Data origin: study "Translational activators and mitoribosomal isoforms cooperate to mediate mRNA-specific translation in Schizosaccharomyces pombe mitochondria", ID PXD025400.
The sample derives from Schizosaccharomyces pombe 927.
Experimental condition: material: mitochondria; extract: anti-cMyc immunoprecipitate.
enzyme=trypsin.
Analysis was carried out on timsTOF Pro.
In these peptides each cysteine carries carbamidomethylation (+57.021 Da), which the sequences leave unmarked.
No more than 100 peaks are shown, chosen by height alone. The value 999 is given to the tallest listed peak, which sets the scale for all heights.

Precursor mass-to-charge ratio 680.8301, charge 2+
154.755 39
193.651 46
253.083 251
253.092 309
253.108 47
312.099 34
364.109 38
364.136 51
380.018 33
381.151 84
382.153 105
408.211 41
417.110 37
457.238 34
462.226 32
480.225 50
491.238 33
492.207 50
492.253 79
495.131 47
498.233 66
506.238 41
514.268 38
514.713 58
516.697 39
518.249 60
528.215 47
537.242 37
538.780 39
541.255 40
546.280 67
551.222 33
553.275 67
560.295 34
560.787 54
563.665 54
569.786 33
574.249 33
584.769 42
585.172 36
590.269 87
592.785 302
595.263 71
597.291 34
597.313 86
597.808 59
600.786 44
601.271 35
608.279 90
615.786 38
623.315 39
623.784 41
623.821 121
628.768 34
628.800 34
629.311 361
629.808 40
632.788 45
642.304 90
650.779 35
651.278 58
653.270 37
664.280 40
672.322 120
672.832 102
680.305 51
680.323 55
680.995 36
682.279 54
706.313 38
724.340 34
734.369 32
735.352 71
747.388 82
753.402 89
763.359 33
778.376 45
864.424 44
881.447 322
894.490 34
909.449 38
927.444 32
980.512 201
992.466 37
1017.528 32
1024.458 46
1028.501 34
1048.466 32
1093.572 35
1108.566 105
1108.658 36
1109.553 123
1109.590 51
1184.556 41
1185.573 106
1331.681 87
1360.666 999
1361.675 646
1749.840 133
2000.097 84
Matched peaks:
y4	553.275
y6	753.402
y7	881.447
y8	980.512
y9	1108.566
y10++	623.315
b2	253.092
b3	381.151
b4	480.225
b5	608.279
y7-NH3	864.424
y9-NH3++	546.280
b5-H2O	590.269
b9-H2O++	541.255
b10-H2O++	584.769
prec-NH3++	672.322
prec	1360.666
internal QSLQ	457.238
prec isotope	1361.675
Proposed peptide: DHQVQSLQYSR (confidence 99%)
Mods: none | Theoretical neutral mass: 1359.6531 Da | Intensity explained: 41% | Bonds covered: 6 of 10 | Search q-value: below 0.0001